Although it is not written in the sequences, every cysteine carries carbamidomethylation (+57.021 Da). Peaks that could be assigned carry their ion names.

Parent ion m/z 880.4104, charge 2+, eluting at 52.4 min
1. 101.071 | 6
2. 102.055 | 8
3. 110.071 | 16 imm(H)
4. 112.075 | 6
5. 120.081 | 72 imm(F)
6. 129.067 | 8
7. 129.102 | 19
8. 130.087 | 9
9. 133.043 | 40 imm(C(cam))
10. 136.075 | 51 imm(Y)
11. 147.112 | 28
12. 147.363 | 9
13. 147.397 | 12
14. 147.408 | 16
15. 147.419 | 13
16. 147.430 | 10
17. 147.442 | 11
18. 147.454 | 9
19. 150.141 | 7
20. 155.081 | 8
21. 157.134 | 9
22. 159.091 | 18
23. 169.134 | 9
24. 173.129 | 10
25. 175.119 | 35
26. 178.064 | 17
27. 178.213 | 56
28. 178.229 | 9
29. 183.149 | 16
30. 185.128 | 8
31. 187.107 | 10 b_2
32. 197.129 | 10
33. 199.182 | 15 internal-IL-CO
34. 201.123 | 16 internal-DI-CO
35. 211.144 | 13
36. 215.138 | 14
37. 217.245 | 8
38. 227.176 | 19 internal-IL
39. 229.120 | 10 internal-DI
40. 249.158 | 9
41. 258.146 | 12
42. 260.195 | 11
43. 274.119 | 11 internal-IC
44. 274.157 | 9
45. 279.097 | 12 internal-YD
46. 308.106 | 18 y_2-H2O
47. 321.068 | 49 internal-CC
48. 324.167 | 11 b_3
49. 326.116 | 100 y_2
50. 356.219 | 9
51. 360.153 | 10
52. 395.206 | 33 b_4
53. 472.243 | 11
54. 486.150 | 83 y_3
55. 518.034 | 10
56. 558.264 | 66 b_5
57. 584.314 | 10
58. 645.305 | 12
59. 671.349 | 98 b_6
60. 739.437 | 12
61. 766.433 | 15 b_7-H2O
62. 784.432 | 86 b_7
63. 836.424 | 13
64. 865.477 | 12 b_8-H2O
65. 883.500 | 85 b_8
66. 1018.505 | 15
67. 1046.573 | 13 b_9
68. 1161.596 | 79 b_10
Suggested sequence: SVHAYILVYDICCF [99%]
PTMs: only the fixed ones
Formula: C81H118N18O22S2
Calculated mass: 1758.8110 Da
Mass error: -2.7 ppm
Share of listed intensity explained: 65%
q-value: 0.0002
Peptide ends: one end was not made by the enzyme
Stretches of unproven order: S1-V2, C13-F14

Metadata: Sample conditions: run type: standard; material: synthetic tryptic peptide pool. Precursors were fragmented using HCD; instrument: Orbitrap Fusion ETD. Source: synthetic peptides.